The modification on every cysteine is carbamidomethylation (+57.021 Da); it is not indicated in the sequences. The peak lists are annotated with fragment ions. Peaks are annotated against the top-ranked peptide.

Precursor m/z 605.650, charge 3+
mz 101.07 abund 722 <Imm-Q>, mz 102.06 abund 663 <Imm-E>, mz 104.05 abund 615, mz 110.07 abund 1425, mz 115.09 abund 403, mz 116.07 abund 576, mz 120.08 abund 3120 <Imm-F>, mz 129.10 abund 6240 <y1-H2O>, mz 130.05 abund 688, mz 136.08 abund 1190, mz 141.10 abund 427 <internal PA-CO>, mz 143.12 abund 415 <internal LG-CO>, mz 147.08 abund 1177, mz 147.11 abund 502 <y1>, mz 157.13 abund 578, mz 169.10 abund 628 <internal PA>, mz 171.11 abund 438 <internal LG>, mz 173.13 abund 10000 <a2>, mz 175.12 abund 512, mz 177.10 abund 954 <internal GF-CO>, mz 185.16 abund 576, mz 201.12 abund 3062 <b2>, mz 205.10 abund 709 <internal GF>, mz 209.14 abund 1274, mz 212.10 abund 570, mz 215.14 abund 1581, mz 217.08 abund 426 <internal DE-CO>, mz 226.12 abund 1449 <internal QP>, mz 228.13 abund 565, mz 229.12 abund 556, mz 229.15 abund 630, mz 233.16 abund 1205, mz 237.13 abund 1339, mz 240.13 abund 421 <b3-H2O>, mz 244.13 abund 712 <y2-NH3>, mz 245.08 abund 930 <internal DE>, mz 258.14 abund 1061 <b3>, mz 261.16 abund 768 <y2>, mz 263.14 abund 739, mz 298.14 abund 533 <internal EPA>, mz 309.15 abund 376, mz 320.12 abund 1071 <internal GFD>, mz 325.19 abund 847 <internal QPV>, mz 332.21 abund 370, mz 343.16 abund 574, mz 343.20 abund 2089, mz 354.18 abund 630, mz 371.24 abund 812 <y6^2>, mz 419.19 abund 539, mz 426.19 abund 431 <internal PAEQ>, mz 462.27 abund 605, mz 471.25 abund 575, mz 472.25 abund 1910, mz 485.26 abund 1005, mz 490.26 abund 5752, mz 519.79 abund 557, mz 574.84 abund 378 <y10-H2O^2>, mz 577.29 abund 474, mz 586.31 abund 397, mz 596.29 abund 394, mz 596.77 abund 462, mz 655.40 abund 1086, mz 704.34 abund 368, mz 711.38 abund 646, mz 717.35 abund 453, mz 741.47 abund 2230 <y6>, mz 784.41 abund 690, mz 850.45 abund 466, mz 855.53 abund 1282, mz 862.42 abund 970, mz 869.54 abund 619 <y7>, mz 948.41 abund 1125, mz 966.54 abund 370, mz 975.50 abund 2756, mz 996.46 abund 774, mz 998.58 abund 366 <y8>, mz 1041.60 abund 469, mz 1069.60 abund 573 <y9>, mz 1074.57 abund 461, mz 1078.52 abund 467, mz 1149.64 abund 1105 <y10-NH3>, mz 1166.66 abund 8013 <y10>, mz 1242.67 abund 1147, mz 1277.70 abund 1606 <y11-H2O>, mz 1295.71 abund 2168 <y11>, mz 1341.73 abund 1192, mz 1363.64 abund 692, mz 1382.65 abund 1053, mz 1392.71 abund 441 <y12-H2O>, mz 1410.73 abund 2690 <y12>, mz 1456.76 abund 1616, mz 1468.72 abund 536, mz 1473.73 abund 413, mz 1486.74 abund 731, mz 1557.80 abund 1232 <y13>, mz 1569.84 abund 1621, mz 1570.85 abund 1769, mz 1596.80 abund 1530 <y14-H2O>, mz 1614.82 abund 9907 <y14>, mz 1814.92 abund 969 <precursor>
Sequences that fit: {"SLGFDEPAEQPVRKNK": "secure"}
Modifications: none
Calculated monoisotopic mass: 1813.9323 Da
Intensity explained: 56%
Cleavages seen: 11 of 15
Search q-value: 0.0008
Protein: Jupiter microtubule associated homolog 1 (Jpt1, P97825)
Residues: 31-46
Organism: Mus musculus
Measured neutral mass: 1813.928 Da
Residues the ladder does not order: S1-L2, P11-K14

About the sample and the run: The sample under study is from Mus musculus. The analysis was done without digesting the sample with a protease. Measurements were performed with Q Exactive as the instrument.